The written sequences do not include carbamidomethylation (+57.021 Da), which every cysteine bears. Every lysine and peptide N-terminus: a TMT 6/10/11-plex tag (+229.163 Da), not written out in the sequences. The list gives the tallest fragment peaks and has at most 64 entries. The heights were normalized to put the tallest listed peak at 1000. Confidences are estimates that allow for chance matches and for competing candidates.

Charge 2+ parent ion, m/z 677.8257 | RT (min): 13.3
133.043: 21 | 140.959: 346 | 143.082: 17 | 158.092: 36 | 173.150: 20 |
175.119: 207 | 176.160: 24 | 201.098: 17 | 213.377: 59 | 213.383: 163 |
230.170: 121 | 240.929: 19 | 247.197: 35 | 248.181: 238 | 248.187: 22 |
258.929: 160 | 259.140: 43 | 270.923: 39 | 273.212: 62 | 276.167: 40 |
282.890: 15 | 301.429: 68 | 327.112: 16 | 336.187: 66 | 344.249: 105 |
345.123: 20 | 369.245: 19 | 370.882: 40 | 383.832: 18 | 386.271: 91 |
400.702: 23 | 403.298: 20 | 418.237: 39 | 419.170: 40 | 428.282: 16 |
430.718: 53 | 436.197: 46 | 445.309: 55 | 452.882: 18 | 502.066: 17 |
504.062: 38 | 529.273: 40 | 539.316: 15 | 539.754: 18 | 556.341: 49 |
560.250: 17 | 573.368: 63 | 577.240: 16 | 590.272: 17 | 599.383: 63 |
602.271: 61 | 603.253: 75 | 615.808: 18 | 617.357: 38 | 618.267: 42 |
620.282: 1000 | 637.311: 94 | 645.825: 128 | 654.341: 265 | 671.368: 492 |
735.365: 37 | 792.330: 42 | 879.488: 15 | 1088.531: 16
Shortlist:
- RSM(+15.99)DPSCTR [0.99]
Elemental formula: C49[13C]4H92N17[15N]O19S2
Theoretical neutral mass: 1353.6332 Da
Precursor error: +2.7 ppm
Share of listed intensity explained: 50%
Backbone bonds with an ion: 5 of 8
Observed mass: 1353.637 Da
Stretches of unproven order: S2-D4, P5-S6
Peak labels: 133.043 (C(cam) immonium); 158.092 (y1-NH3); 175.119 (y1); 230.170 (tag ion); 259.140 (y2-NH3); 276.167 (y2); 327.112 (internal PSC-H2O); 345.123 (internal PSC); 386.271 (b1); 419.170 (y3-NH3); 436.197 (y3); 445.309 (a2); 556.341 (b3-CH4SO); 602.271 (y5-H2O); 603.253 (y5-NH3); 620.282 (y5); 645.825 (prec-CH4SO++); 671.368 (b4-CH4SO); 735.365 (b4)

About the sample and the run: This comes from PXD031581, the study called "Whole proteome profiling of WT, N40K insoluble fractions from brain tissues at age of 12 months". The sample was obtained from Mus musculus. Experimental condition: run type: fraction series; material: hippocampus; time: 12 months of age; extract: RIPA-insoluble fraction (8 M urea, 2% SDS); tmt mix: wild type and N40K transgenic; fraction: 30. The protein sample was treated with trypsin for digestion. Fragmentation: HCD; instrument: Q Exactive HF.